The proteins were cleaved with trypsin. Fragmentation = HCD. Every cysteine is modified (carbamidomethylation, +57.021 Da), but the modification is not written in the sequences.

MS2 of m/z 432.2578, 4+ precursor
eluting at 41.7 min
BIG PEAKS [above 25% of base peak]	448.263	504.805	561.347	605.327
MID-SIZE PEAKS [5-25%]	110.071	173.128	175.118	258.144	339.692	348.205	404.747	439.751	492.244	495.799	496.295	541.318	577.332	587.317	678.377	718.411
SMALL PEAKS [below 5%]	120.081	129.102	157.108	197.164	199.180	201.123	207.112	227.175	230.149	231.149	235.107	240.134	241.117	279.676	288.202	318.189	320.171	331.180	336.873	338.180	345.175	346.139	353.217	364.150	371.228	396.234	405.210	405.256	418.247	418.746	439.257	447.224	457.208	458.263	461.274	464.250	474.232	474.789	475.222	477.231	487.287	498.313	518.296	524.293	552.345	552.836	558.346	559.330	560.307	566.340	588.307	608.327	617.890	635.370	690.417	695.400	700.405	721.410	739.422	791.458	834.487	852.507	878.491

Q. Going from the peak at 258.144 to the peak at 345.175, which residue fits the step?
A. The peaks are 87.031 apart, matching serine (S) with residue mass 87.032.

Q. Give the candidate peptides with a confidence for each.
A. KESFLLLSLHNRLR
Reliability: 0.99

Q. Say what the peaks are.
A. 110.071: Imm-H; 120.081: Imm-F; 157.108: y1-H2O; 173.128: int. LS-CO; 175.118: y1; 199.180: int. LL-CO; 201.123: int. LS; 207.112: int. SF-CO; 227.175: int. LL; 230.149: a2; 235.107: int. SF; 240.134: b2-H2O; 241.117: b2-NH3; 258.144: b2; 279.676: y4²⁺; 288.202: y2; 320.171: int. SLH-H2O; 336.873: y8³⁺; 338.180: int. SLH; 339.692: y5-NH3²⁺; 345.175: b3; 346.139: int. ESF-H2O; 348.205: y5²⁺; 364.150: int. ESF; 396.234: y6-NH3²⁺; 404.747: y6²⁺; 439.257: y7-H2O²⁺; 439.751: y7-NH3²⁺; 448.263: y7²⁺; 461.274: int. SFLL; 464.250: a4; 474.232: b4-H2O; 475.222: b4-NH3; 477.231: int. ESFL; 492.244: b4; 495.799: y8-H2O²⁺; 496.295: y8-NH3²⁺; 504.805: y8²⁺; 541.318: y4-NH3; 552.345: y9-H2O²⁺; 552.836: y9-NH3²⁺; 558.346: y4; 561.347: y9²⁺; 577.332: a5; 587.317: b5-H2O; 588.307: b5-NH3; 605.327: b5; 617.890: y10²⁺; 678.377: y5-NH3; 690.417: a6; 695.400: y5; 700.405: b6-H2O; 718.411: b6; 791.458: y6-NH3; 878.491: y7-NH3

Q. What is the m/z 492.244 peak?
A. Ion: b4. m/z: 492.244. Corresponds to the first 4 residues (KESF), charge 1+.